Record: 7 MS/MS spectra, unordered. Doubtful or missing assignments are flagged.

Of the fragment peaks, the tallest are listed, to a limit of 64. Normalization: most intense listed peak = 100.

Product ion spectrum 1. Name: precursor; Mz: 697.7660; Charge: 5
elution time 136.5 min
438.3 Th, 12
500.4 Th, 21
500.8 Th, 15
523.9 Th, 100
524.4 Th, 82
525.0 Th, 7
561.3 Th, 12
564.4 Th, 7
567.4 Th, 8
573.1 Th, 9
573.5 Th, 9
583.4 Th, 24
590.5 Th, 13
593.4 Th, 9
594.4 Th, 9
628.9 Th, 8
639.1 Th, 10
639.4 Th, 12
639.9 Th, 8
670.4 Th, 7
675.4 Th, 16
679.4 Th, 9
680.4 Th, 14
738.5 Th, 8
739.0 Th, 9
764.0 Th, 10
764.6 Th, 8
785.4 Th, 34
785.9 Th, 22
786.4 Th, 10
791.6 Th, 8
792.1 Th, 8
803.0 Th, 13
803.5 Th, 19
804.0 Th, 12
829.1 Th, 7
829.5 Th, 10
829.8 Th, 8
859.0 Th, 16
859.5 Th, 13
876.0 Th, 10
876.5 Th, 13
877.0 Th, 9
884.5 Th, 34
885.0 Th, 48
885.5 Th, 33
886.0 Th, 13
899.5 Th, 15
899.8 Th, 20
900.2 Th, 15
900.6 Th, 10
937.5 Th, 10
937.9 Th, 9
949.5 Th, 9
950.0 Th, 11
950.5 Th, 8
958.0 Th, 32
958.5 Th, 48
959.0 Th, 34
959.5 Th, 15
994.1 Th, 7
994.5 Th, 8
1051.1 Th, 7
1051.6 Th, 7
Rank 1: (+304.21)-FN(+0.98)K(+304.21)EQQNAFYEILHLPN(+0.98)LNEEQR 0.50; (+304.21)-FN(+0.98)K(+304.21)EQQNAFYEILHLPNLN(+0.98)EEQR 0.10; (+304.21)-FN(+0.98)K(+304.21)EQQN(+0.98)AFYEILHLPNLNEEQR 0.05; (+304.21)-FNK(+304.21)EQ(+0.98)QNAFYEILHLPN(+0.98)LNEEQR 0.05
Ions assigned for the first candidate:
438.3 Th, 12 unknown
500.4 Th, 21 b3++
500.8 Th, 15 unknown
523.9 Th, 100 unknown
524.4 Th, 82 unknown
525.0 Th, 7 unknown
561.3 Th, 12 y4
564.4 Th, 7 unknown
567.4 Th, 8 b2
573.1 Th, 9 unknown
573.5 Th, 9 unknown
583.4 Th, 24 unknown
590.5 Th, 13 unknown
593.4 Th, 9 unknown
594.4 Th, 9 unknown
628.9 Th, 8 b5++
639.1 Th, 10 unknown
639.4 Th, 12 unknown
639.9 Th, 8 unknown
670.4 Th, 7 unknown
675.4 Th, 16 y5
679.4 Th, 9 unknown
680.4 Th, 14 unknown
738.5 Th, 8 unknown
739.0 Th, 9 y12++
764.0 Th, 10 unknown
764.6 Th, 8 unknown
785.4 Th, 34 b8++
785.9 Th, 22 unknown
786.4 Th, 10 unknown
791.6 Th, 8 b14+++
792.1 Th, 8 unknown
803.0 Th, 13 unknown
803.5 Th, 19 y13++
804.0 Th, 12 unknown
829.1 Th, 7 unknown
829.5 Th, 10 unknown
829.8 Th, 8 unknown
859.0 Th, 16 b9++
859.5 Th, 13 unknown
876.0 Th, 10 unknown
876.5 Th, 13 unknown
877.0 Th, 9 unknown
884.5 Th, 34 unknown
885.0 Th, 48 y14++
885.5 Th, 33 unknown
886.0 Th, 13 unknown
899.5 Th, 15 unknown
899.8 Th, 20 unknown
900.2 Th, 15 unknown
900.6 Th, 10 unknown
937.5 Th, 10 unknown
937.9 Th, 9 unknown
949.5 Th, 9 unknown
950.0 Th, 11 unknown
950.5 Th, 8 unknown
958.0 Th, 32 unknown
958.5 Th, 48 y15++
959.0 Th, 34 unknown
959.5 Th, 15 unknown
994.1 Th, 7 y16++
994.5 Th, 8 unknown
1051.1 Th, 7 y17++
1051.6 Th, 7 unknown

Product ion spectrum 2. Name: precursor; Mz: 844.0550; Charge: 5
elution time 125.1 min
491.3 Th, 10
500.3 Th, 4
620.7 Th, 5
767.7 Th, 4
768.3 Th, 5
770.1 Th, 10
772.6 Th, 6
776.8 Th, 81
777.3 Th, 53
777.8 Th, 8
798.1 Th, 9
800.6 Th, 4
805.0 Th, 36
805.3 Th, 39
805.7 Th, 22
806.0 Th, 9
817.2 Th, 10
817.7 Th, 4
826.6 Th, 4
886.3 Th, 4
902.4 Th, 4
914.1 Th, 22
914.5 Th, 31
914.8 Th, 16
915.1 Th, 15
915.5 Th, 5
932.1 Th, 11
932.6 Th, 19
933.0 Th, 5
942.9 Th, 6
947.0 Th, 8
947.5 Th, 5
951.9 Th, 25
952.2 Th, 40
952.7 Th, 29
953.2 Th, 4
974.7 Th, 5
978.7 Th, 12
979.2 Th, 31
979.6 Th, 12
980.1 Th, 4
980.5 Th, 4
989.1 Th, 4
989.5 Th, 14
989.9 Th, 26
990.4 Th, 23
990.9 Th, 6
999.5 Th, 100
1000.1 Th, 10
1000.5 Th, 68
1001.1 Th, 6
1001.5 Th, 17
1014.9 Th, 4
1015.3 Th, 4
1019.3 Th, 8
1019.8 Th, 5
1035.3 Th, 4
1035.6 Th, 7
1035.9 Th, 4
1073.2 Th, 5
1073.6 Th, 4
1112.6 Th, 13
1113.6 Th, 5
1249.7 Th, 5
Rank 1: (+304.21)-ADNK(+304.21)FNK(+304.21)EQQNAFYEILHLPNLNEEQR at M+1 0.40; (+304.21)-ADNK(+304.21)FN(+0.98)K(+304.21)EQQNAFYEILHLPNLNEEQR 0.05
Ions assigned for the first candidate:
491.3 Th, 10 b2
500.3 Th, 4 unknown
620.7 Th, 5 unknown
767.7 Th, 4 unknown
768.3 Th, 5 unknown
770.1 Th, 10 unknown
772.6 Th, 6 unknown
776.8 Th, 81 unknown
777.3 Th, 53 unknown
777.8 Th, 8 unknown
798.1 Th, 9 unknown
800.6 Th, 4 unknown
805.0 Th, 36 unknown
805.3 Th, 39 unknown
805.7 Th, 22 unknown
806.0 Th, 9 unknown
817.2 Th, 10 unknown
817.7 Th, 4 unknown
826.6 Th, 4 unknown
886.3 Th, 4 unknown
902.4 Th, 4 y7
914.1 Th, 22 unknown
914.5 Th, 31 b15+++
914.8 Th, 16 unknown
915.1 Th, 15 unknown
915.5 Th, 5 unknown
932.1 Th, 11 unknown
932.6 Th, 19 unknown
933.0 Th, 5 unknown
942.9 Th, 6 unknown
947.0 Th, 8 unknown
947.5 Th, 5 unknown
951.9 Th, 25 unknown
952.2 Th, 40 b16+++
952.7 Th, 29 unknown
953.2 Th, 4 unknown
974.7 Th, 5 unknown
978.7 Th, 12 unknown
979.2 Th, 31 unknown
979.6 Th, 12 unknown
980.1 Th, 4 unknown
980.5 Th, 4 unknown
989.1 Th, 4 unknown
989.5 Th, 14 unknown
989.9 Th, 26 b17+++
990.4 Th, 23 unknown
990.9 Th, 6 unknown
999.5 Th, 100 y8
1000.1 Th, 10 unknown
1000.5 Th, 68 unknown
1001.1 Th, 6 unknown
1001.5 Th, 17 unknown
1014.9 Th, 4 unknown
1015.3 Th, 4 unknown
1019.3 Th, 8 unknown
1019.8 Th, 5 unknown
1035.3 Th, 4 unknown
1035.6 Th, 7 unknown
1035.9 Th, 4 unknown
1073.2 Th, 5 unknown
1073.6 Th, 4 unknown
1112.6 Th, 13 y9
1113.6 Th, 5 y9 isotope
1249.7 Th, 5 y10

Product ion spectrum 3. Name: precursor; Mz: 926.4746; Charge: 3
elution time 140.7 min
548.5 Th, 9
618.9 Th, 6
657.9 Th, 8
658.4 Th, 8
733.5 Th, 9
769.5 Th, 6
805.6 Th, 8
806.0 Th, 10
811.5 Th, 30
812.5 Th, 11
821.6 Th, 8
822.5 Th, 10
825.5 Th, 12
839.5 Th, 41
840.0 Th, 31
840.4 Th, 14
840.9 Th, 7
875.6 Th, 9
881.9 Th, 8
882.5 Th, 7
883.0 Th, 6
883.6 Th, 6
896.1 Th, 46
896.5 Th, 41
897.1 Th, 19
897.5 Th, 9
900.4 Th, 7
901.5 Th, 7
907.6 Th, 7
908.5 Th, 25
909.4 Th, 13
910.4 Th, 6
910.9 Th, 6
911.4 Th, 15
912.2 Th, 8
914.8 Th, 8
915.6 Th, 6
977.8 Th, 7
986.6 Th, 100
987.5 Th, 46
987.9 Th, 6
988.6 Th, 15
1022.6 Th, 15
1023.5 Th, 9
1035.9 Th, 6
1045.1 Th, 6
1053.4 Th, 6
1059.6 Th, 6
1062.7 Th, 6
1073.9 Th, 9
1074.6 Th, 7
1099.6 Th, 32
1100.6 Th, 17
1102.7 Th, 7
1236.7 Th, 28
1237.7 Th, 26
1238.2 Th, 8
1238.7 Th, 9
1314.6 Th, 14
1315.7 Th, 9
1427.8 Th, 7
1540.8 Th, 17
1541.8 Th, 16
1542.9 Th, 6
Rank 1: (+304.21)-EQQNAFYEILHLPNLTEEQR at M+1 0.80; (+304.21)-EQQNAFYEILHLPN(+0.98)LTEEQR 0.05
Protein match: Immunoglobulin G-binding protein A (spa, P38507)
Ions assigned for the first candidate:
548.5 Th, 9 unknown
618.9 Th, 6 y10++
657.9 Th, 8 b8++
658.4 Th, 8 unknown
733.5 Th, 9 unknown
769.5 Th, 6 unknown
805.6 Th, 8 unknown
806.0 Th, 10 unknown
811.5 Th, 30 unknown
812.5 Th, 11 unknown
821.6 Th, 8 unknown
822.5 Th, 10 unknown
825.5 Th, 12 unknown
839.5 Th, 41 b11++
840.0 Th, 31 unknown
840.4 Th, 14 unknown
840.9 Th, 7 unknown
875.6 Th, 9 b5
881.9 Th, 8 unknown
882.5 Th, 7 unknown
883.0 Th, 6 unknown
883.6 Th, 6 unknown
896.1 Th, 46 b12++
896.5 Th, 41 unknown
897.1 Th, 19 unknown
897.5 Th, 9 unknown
900.4 Th, 7 unknown
901.5 Th, 7 unknown
907.6 Th, 7 unknown
908.5 Th, 25 unknown
909.4 Th, 13 unknown
910.4 Th, 6 unknown
910.9 Th, 6 unknown
911.4 Th, 15 unknown
912.2 Th, 8 unknown
914.8 Th, 8 unknown
915.6 Th, 6 unknown
977.8 Th, 7 unknown
986.6 Th, 100 y8
987.5 Th, 46 y8 isotope
987.9 Th, 6 unknown
988.6 Th, 15 unknown
1022.6 Th, 15 b6
1023.5 Th, 9 b6 isotope
1035.9 Th, 6 unknown
1045.1 Th, 6 unknown
1053.4 Th, 6 unknown
1059.6 Th, 6 unknown
1062.7 Th, 6 unknown
1073.9 Th, 9 unknown
1074.6 Th, 7 unknown
1099.6 Th, 32 y9
1100.6 Th, 17 y9 isotope
1102.7 Th, 7 unknown
1236.7 Th, 28 y10
1237.7 Th, 26 unknown
1238.2 Th, 8 unknown
1238.7 Th, 9 unknown
1314.6 Th, 14 b8
1315.7 Th, 9 b8 isotope
1427.8 Th, 7 b9
1540.8 Th, 17 b10
1541.8 Th, 16 b10 isotope
1542.9 Th, 6 unknown

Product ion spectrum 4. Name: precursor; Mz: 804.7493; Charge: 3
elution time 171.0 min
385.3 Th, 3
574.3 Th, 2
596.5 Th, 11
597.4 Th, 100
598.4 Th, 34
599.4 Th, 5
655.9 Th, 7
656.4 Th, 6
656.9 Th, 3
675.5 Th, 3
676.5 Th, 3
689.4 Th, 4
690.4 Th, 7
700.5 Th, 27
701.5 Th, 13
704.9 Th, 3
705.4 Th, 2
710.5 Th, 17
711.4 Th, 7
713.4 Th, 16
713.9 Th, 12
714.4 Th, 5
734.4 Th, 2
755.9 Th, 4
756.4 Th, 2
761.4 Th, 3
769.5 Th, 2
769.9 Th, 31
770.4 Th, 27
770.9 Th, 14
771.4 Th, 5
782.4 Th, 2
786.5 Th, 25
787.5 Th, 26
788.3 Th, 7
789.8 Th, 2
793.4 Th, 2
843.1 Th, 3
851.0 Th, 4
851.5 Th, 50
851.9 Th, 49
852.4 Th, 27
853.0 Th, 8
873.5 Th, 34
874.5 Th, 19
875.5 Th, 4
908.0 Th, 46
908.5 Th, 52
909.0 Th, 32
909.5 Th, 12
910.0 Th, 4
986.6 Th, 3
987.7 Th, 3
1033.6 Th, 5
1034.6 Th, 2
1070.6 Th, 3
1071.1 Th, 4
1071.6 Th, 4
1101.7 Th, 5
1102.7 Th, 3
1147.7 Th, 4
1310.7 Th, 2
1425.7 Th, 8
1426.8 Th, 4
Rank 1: (+304.21)-WNEWLNYDIYIPDLPR at M+1 0.90
Chemical formula: C108[13C]7H163N26[15N]O30; Calculated monoisotopic mass: 2410.2264 Da; Intensity explained: 47%; Protein match: Phosphatidylinositol 4,5-bisphosphate 3-kinase catalytic subunit alpha isoform (Pik3ca, P42337)
Ions assigned:
385.3 Th, 3 y3
574.3 Th, 2 unknown
596.5 Th, 11 unknown
597.4 Th, 100 y5
598.4 Th, 34 y5 isotope
599.4 Th, 5 unknown
655.9 Th, 7 unknown
656.4 Th, 6 unknown
656.9 Th, 3 unknown
675.5 Th, 3 unknown
676.5 Th, 3 unknown
689.4 Th, 4 unknown
690.4 Th, 7 unknown
700.5 Th, 27 unknown
701.5 Th, 13 unknown
704.9 Th, 3 unknown
705.4 Th, 2 unknown
710.5 Th, 17 y6
711.4 Th, 7 y6 isotope
713.4 Th, 16 b8++
713.9 Th, 12 unknown
714.4 Th, 5 unknown
734.4 Th, 2 b3
755.9 Th, 4 unknown
756.4 Th, 2 unknown
761.4 Th, 3 unknown
769.5 Th, 2 unknown
769.9 Th, 31 b9++
770.4 Th, 27 unknown
770.9 Th, 14 unknown
771.4 Th, 5 unknown
782.4 Th, 2 unknown
786.5 Th, 25 unknown
787.5 Th, 26 unknown
788.3 Th, 7 unknown
789.8 Th, 2 unknown
793.4 Th, 2 unknown
843.1 Th, 3 unknown
851.0 Th, 4 unknown
851.5 Th, 50 b10++
851.9 Th, 49 unknown
852.4 Th, 27 unknown
853.0 Th, 8 unknown
873.5 Th, 34 y7
874.5 Th, 19 y7 isotope
875.5 Th, 4 unknown
908.0 Th, 46 b11++
908.5 Th, 52 unknown
909.0 Th, 32 unknown
909.5 Th, 12 unknown
910.0 Th, 4 unknown
986.6 Th, 3 y8
987.7 Th, 3 unknown
1033.6 Th, 5 b5
1034.6 Th, 2 b5 isotope
1070.6 Th, 3 b14++
1071.1 Th, 4 unknown
1071.6 Th, 4 unknown
1101.7 Th, 5 y9
1102.7 Th, 3 y9 isotope
1147.7 Th, 4 b6
1310.7 Th, 2 b7
1425.7 Th, 8 b8
1426.8 Th, 4 b8 isotope

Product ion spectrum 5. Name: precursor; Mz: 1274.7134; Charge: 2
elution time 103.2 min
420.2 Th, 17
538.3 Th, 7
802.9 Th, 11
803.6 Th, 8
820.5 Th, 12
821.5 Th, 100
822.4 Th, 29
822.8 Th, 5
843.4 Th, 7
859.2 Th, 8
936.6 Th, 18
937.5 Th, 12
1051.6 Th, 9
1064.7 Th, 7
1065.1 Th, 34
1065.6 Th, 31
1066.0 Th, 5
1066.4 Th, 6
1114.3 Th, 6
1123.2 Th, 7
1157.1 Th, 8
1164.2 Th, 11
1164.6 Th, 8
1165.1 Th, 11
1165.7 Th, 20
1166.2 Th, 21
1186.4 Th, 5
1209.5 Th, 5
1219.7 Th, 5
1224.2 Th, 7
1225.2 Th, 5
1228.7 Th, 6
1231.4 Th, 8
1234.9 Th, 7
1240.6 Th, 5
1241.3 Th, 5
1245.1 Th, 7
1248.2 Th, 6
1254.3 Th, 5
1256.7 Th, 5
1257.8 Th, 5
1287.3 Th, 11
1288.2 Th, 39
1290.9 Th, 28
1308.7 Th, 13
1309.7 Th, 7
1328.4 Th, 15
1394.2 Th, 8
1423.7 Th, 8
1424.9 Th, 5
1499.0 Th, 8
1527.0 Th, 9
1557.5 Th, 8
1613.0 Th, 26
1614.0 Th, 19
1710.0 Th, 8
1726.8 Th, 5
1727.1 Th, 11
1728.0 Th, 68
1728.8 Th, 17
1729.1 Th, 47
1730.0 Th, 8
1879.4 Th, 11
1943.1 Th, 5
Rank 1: (+304.21)-N(+0.98)GFIQSLK(+304.21)DDPSVSK(+304.21) 0.90
Chemical formula: C92[13C]21H186N27[15N]3O35; Calculated monoisotopic mass: 2547.4312 Da; Intensity explained: 44%; Protein match: Immunoglobulin G-binding protein A (spa, P38507)
Ions assigned:
420.2 Th, 17 b1
538.3 Th, 7 y2
802.9 Th, 11 unknown
803.6 Th, 8 y5-H2O
820.5 Th, 12 unknown
821.5 Th, 100 y5
822.4 Th, 29 y5 isotope
822.8 Th, 5 unknown
843.4 Th, 7 unknown
859.2 Th, 8 unknown
936.6 Th, 18 y6
937.5 Th, 12 y6 isotope
1051.6 Th, 9 y7
1064.7 Th, 7 unknown
1065.1 Th, 34 y14++
1065.6 Th, 31 b7
1066.0 Th, 5 unknown
1066.4 Th, 6 unknown
1114.3 Th, 6 unknown
1123.2 Th, 7 unknown
1157.1 Th, 8 unknown
1164.2 Th, 11 unknown
1164.6 Th, 8 unknown
1165.1 Th, 11 unknown
1165.7 Th, 20 unknown
1166.2 Th, 21 unknown
1186.4 Th, 5 unknown
1209.5 Th, 5 unknown
1219.7 Th, 5 unknown
1224.2 Th, 7 unknown
1225.2 Th, 5 unknown
1228.7 Th, 6 unknown
1231.4 Th, 8 unknown
1234.9 Th, 7 unknown
1240.6 Th, 5 unknown
1241.3 Th, 5 unknown
1245.1 Th, 7 unknown
1248.2 Th, 6 unknown
1254.3 Th, 5 unknown
1256.7 Th, 5 unknown
1257.8 Th, 5 unknown
1287.3 Th, 11 unknown
1288.2 Th, 39 unknown
1290.9 Th, 28 unknown
1308.7 Th, 13 unknown
1309.7 Th, 7 unknown
1328.4 Th, 15 unknown
1394.2 Th, 8 unknown
1423.7 Th, 8 unknown
1424.9 Th, 5 unknown
1499.0 Th, 8 unknown
1527.0 Th, 9 unknown
1557.5 Th, 8 unknown
1613.0 Th, 26 b9
1614.0 Th, 19 b9 isotope
1710.0 Th, 8 b10-H2O
1726.8 Th, 5 unknown
1727.1 Th, 11 unknown
1728.0 Th, 68 b10
1728.8 Th, 17 unknown
1729.1 Th, 47 unknown
1730.0 Th, 8 unknown
1879.4 Th, 11 unknown
1943.1 Th, 5 unknown

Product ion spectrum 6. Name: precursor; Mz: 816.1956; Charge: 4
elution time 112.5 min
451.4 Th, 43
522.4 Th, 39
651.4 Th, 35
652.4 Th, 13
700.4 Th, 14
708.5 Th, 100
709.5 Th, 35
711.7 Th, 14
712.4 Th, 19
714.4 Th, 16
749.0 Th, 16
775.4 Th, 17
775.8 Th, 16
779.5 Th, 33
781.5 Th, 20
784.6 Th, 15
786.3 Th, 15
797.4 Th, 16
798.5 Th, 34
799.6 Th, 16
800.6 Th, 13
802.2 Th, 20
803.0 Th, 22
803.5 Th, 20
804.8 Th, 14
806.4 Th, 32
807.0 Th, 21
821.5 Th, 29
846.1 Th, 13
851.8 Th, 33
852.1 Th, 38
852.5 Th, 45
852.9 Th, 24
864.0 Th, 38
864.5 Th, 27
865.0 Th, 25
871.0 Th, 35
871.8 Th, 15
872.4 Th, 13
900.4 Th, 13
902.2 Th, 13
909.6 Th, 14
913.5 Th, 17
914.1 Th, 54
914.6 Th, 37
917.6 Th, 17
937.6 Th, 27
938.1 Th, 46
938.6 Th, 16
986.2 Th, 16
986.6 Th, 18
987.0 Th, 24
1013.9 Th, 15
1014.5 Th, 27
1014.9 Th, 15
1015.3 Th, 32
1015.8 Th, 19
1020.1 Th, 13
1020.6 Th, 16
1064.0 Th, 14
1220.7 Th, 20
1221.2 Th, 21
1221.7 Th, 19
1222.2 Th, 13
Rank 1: (+304.21)-NGFIQSLK(+304.21)DDPSQSTNVLGEAK(+304.21) at M+1 0.45; (+304.21)-NGFIQSLK(+304.21)DDPSQ(+0.98)STNVLGEAK(+304.21) 0.20; (+304.21)-NGFIQSLK(+304.21)DDPSQSTN(+0.98)VLGEAK(+304.21) 0.10; (+304.21)-N(+0.98)GFIQSLK(+304.21)DDPSQSTNVLGEAK(+304.21) 0.10
Protein match: Immunoglobulin G-binding protein A (spa, P38507)
Ions assigned for the first candidate:
451.4 Th, 43 y1
522.4 Th, 39 y2
651.4 Th, 35 y3
652.4 Th, 13 y3 isotope
700.4 Th, 14 unknown
708.5 Th, 100 y4
709.5 Th, 35 y4 isotope
711.7 Th, 14 unknown
712.4 Th, 19 unknown
714.4 Th, 16 unknown
749.0 Th, 16 b8++
775.4 Th, 17 unknown
775.8 Th, 16 unknown
779.5 Th, 33 unknown
781.5 Th, 20 unknown
784.6 Th, 15 unknown
786.3 Th, 15 unknown
797.4 Th, 16 unknown
798.5 Th, 34 unknown
799.6 Th, 16 unknown
800.6 Th, 13 unknown
802.2 Th, 20 unknown
803.0 Th, 22 unknown
803.5 Th, 20 y5-H2O
804.8 Th, 14 unknown
806.4 Th, 32 unknown
807.0 Th, 21 unknown
821.5 Th, 29 y5
846.1 Th, 13 unknown
851.8 Th, 33 unknown
852.1 Th, 38 unknown
852.5 Th, 45 unknown
852.9 Th, 24 unknown
864.0 Th, 38 b10++
864.5 Th, 27 b5
865.0 Th, 25 unknown
871.0 Th, 35 unknown
871.8 Th, 15 unknown
872.4 Th, 13 unknown
900.4 Th, 13 unknown
902.2 Th, 13 unknown
909.6 Th, 14 unknown
913.5 Th, 17 unknown
914.1 Th, 54 unknown
914.6 Th, 37 unknown
917.6 Th, 17 unknown
937.6 Th, 27 unknown
938.1 Th, 46 unknown
938.6 Th, 16 unknown
986.2 Th, 16 unknown
986.6 Th, 18 unknown
987.0 Th, 24 unknown
1013.9 Th, 15 unknown
1014.5 Th, 27 unknown
1014.9 Th, 15 unknown
1015.3 Th, 32 unknown
1015.8 Th, 19 unknown
1020.1 Th, 13 b13++
1020.6 Th, 16 unknown
1064.0 Th, 14 unknown
1220.7 Th, 20 b17++
1221.2 Th, 21 unknown
1221.7 Th, 19 unknown
1222.2 Th, 13 unknown

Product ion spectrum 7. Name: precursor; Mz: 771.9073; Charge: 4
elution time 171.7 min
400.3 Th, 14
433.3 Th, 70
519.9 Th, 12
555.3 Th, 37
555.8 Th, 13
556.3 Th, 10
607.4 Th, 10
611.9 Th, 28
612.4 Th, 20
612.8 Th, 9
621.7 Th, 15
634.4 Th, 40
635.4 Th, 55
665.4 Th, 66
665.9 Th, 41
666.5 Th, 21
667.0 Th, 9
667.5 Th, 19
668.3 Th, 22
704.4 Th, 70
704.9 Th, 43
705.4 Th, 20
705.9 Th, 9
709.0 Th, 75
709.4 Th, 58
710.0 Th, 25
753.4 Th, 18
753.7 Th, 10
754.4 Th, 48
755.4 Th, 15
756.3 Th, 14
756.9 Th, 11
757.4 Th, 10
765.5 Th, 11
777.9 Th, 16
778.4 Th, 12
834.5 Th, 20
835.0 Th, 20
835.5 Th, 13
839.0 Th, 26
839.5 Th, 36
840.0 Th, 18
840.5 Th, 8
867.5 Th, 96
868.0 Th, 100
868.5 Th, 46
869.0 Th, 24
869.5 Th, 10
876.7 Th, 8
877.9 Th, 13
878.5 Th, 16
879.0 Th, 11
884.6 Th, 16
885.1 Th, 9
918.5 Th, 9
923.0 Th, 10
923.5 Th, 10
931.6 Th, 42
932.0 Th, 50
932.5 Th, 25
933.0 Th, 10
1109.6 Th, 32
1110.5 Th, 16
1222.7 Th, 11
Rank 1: (+304.21)-QPDFMDALQGFLSPLNPAHQLGNLR at M+1 0.75
Ions assigned:
400.3 Th, 14 unknown
433.3 Th, 70 b1
519.9 Th, 12 unknown
555.3 Th, 37 unknown
555.8 Th, 13 unknown
556.3 Th, 10 unknown
607.4 Th, 10 unknown
611.9 Th, 28 unknown
612.4 Th, 20 unknown
612.8 Th, 9 unknown
621.7 Th, 15 y17+++
634.4 Th, 40 unknown
635.4 Th, 55 unknown
665.4 Th, 66 y12++
665.9 Th, 41 unknown
666.5 Th, 21 unknown
667.0 Th, 9 unknown
667.5 Th, 19 unknown
668.3 Th, 22 unknown
704.4 Th, 70 unknown
704.9 Th, 43 unknown
705.4 Th, 20 unknown
705.9 Th, 9 unknown
709.0 Th, 75 y13++
709.4 Th, 58 unknown
710.0 Th, 25 unknown
753.4 Th, 18 unknown
753.7 Th, 10 unknown
754.4 Th, 48 unknown
755.4 Th, 15 unknown
756.3 Th, 14 unknown
756.9 Th, 11 unknown
757.4 Th, 10 unknown
765.5 Th, 11 y14++
777.9 Th, 16 unknown
778.4 Th, 12 unknown
834.5 Th, 20 b12++
835.0 Th, 20 unknown
835.5 Th, 13 unknown
839.0 Th, 26 y15++
839.5 Th, 36 unknown
840.0 Th, 18 unknown
840.5 Th, 8 unknown
867.5 Th, 96 unknown
868.0 Th, 100 y16++
868.5 Th, 46 unknown
869.0 Th, 24 unknown
869.5 Th, 10 unknown
876.7 Th, 8 unknown
877.9 Th, 13 b13++
878.5 Th, 16 unknown
879.0 Th, 11 unknown
884.6 Th, 16 y24+++
885.1 Th, 9 unknown
918.5 Th, 9 unknown
923.0 Th, 10 unknown
923.5 Th, 10 b5
931.6 Th, 42 y17++
932.0 Th, 50 unknown
932.5 Th, 25 unknown
933.0 Th, 10 unknown
1109.6 Th, 32 b7
1110.5 Th, 16 b7 isotope
1222.7 Th, 11 b8

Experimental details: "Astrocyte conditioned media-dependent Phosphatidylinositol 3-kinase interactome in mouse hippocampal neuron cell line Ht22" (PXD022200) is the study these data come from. The biological material was derived from Mus musculus. The sample: strain: Ht22; material: cells; extract: PI3K p85 immunoprecipitate; mixed channels: astrocyte conditioned media x3, cell-free media x3, blocking-peptide negative control. Protein cleavage by trypsin. Fragmentation was carried out by CID, with Orbitrap Fusion as the instrument. Low-resolution MS/MS; allow 0.5 m/z on fragment masses.